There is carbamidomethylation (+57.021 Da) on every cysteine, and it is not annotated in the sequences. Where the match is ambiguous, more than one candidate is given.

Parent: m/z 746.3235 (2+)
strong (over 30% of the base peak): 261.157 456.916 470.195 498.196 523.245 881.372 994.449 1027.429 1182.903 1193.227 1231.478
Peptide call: SGDTHLGGEDFDNK (fairly high)
Mods: none; Chemical formula: C61H90N18O26; Theoretical neutral mass: 1490.6274 Da; Intensity explained: 60%; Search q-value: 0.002; Cleavage: one end was not made by the enzyme
Peak identities:
994.449,y9
261.157,y2
523.245,y4
498.196,b5
1231.478,b12
881.372,y8

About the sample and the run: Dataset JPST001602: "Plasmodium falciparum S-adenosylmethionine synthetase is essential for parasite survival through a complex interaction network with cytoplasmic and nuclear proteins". Sample details: organism: Plasmodium falciparum; strain: NF54; extract: streptavidin pull-down of biotinylated proteins; method: nanoLC-MS/MS Orbitrap Exploris 480 DDA positive mode. Cleaved with trypsin. Fragmentation was carried out by HCD.